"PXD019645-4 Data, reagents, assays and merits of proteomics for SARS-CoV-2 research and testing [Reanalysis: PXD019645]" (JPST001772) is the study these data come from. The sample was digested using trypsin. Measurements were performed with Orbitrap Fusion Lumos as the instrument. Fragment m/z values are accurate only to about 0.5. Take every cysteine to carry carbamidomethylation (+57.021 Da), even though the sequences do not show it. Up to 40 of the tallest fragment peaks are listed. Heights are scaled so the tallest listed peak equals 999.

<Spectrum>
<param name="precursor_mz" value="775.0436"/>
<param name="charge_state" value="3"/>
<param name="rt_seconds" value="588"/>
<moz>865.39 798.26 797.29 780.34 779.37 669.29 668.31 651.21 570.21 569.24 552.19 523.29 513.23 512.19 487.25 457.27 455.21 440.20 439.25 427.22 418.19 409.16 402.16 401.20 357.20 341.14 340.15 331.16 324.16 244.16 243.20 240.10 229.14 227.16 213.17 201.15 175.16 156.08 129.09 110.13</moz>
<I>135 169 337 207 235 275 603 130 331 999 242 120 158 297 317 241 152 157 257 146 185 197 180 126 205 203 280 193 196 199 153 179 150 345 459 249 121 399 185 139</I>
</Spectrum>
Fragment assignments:
  156.08 y1
  213.17 y2
  341.14 y3
  455.21 y4
  512.19 y5
  569.24 y6
  668.31 y7
  797.29 y8
  457.27 b4
  229.14 b4++
  324.16 y3-NH3
  552.19 y6-NH3
  240.10 b2-H2O
  439.25 b4-H2O
  865.39 b8-H2O
  779.37 y8-H2O or b7-NH3
  110.13 H immonium
  570.21 y6 isotope
  669.29 y7 isotope
  798.26 y8 isotope
Sequence: EKQAPELSLSSQDLEVGGNQGH (firm)
Mods: none
Elemental formula: C96H155N29O38
Precursor mass error: +0.1 ppm
Matched intensity: 61%
Bonds covered: 9 of 21
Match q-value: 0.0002
Precursor neutral mass: 2322.109 Da